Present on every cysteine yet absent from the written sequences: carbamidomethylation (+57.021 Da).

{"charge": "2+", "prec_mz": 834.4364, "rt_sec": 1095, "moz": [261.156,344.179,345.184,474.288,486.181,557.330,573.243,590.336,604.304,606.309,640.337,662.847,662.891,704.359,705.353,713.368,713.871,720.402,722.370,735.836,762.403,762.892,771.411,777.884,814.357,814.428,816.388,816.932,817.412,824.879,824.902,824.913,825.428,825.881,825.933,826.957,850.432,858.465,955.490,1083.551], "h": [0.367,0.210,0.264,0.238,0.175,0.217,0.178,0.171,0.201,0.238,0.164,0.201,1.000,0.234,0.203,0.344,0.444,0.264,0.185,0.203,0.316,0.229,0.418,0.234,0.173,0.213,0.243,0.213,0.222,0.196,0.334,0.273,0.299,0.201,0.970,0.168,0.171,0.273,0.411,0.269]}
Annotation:
261.156 → y(2)
604.304 → y(5)
705.353 → y(6)
955.490 → y(8)
1083.551 → y(9)
606.309 → y(10)^2+
662.847 → y(11)^2+
713.368 → y(12)^2+
777.884 → y(13)^2+
344.179 → b(3)
850.432 → b(7)
640.337 → b(11)^2+
704.359 → b(12)^2+
825.428 → precursor-H2O^2+
825.933 → precursor-NH3^2+
713.871 → y(12)^2+ isotope
Potential peptides:
1. IETLQQHLTNTQNK (very strong, 99%)
Modifications: none | Bond coverage: 11 of 13 | Neutral mass: 1666.858 Da | Residues the ladder does not order: N10-T11, N13-K14

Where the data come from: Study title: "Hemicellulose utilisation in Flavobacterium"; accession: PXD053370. Source species: Flavobacterium sp. F52. Sample details: strain: DSM2064 (UW101); material: whole cells; medium: minimal A medium with glucose. The peptides come from proteins digested with trypsin. Analysis was carried out on Orbitrap Fusion.